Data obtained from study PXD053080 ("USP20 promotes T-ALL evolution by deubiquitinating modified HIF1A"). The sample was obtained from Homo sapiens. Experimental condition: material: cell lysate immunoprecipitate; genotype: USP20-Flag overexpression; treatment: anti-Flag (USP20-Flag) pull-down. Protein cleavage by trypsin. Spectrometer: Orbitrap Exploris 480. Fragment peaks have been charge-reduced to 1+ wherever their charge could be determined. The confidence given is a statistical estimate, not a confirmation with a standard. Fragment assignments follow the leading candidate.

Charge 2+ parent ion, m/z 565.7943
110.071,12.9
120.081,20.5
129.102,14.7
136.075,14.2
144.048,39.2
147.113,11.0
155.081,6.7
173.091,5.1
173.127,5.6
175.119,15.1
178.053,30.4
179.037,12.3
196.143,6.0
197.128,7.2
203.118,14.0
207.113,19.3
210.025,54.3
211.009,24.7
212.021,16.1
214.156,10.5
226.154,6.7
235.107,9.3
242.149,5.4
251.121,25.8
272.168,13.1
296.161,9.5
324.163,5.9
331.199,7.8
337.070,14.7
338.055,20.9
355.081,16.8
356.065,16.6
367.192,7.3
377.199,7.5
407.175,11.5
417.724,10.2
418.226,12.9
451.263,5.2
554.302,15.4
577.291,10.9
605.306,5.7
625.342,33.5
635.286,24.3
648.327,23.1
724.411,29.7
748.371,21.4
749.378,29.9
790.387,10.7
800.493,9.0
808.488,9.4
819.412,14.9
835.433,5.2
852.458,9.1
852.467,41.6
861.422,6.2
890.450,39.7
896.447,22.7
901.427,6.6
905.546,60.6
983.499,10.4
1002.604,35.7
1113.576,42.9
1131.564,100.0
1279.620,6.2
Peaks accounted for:
* 175.119 = y1+
* 554.302 = y4+
* 625.342 = y5+
* 724.411 = y6+
* 852.467 = y7+
* 983.499 = y8+
* 407.175 = b3+
* 835.433 = y7-NH3+
* 418.226 = y7-NH3++
* 251.121 = a2+
* 110.071 = Imm-H
* 120.081 = Imm-F
Leading candidate: FMQVAHLER [99%]
PTMs: none; Theoretical neutral mass: 1129.5702 Da; Mass error: +3.4 ppm; Explained intensity: 20%; Bonds covered: 6 of 8; Specificity: one end was not made by the enzyme